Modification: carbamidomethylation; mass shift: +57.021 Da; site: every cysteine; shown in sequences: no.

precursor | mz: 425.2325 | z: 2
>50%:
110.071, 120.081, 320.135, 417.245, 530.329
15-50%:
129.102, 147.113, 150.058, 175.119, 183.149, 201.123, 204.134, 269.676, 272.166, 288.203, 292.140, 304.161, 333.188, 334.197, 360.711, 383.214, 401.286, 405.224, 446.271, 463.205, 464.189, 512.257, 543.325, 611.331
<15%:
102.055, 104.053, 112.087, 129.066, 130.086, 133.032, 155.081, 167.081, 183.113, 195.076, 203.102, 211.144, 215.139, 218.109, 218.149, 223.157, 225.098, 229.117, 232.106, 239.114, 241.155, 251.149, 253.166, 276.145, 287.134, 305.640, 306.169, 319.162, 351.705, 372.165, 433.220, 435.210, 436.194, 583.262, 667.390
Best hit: (pyro)-QAHILRE
Probability correct: 99%
Chemical formula: C37H60N12O11 | Calculated monoisotopic mass: 848.4505 Da | Mass error: -0.0 ppm | Share of listed intensity explained: 42% | Bonds covered: 5 of 6 | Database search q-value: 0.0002 | Neutral mass: 848.450 Da
Annotated peaks: 110.071 imm H, 530.329 y4, 320.135 b3, 417.245 y3, 334.197 y5++, 292.140 a3, 360.711 y6-H2O++, 304.161 y2, 405.224 a4, 433.220 b4, 102.055 imm E, 667.390 y5, 287.134 y2-NH3, 155.081 a2, 351.705 b6++, 112.087 imm R-NH3

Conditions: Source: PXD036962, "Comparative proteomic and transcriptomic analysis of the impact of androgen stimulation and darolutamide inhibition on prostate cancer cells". Sample source (organism): Homo sapiens. Sample conditions: strain: VCaP; material: prostate cancer cell line. The proteins underwent trypsin digestion. Peptides were fragmented with HCD and the spectra were recorded on Q Exactive Plus.